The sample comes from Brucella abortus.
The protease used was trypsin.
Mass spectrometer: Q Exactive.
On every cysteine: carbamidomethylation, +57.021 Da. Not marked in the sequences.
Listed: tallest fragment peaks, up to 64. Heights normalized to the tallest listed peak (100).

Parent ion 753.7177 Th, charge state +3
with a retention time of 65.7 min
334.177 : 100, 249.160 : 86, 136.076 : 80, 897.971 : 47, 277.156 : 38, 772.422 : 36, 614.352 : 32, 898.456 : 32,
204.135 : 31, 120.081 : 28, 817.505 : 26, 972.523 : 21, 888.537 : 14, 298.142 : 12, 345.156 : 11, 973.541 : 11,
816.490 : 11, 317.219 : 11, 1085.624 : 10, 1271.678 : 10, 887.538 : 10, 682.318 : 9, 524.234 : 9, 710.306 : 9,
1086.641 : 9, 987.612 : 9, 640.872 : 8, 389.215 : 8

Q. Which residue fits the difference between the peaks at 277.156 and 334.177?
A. Difference 57.021, in line with glycine (G) (residue mass 57.021).

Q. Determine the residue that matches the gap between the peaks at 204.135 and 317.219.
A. It works out to 113.084, which fits leucine or isoleucine (L/I) (residue mass 113.084).

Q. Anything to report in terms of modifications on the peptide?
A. None.

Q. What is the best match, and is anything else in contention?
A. LYGMPMTGHWLTVGTPEAIGK
Match probability: 99%

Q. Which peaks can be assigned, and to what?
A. 136.076 imm Y, 204.135 y2, 249.160 a2, 277.156 b2, 298.142 PEA internal, 317.219 y3, 334.177 b3, 614.352 y6, 710.306 PMTGHW internal, 772.422 y8, 897.971 y17 2+, 1085.624 y11

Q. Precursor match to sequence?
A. Taking 753.7149 as the calculated m/z, the error equals +3.8 ppm.

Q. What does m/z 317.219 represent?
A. At m/z 317.219 the ion is y3, which denotes the last 3 residues (IGK), charge 1+.

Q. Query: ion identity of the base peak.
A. m/z 334.177 is assigned as b3, that is, the first 3 residues (LYG), charge 1+.

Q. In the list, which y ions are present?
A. y2, y3, y6, y8, y11 and y17.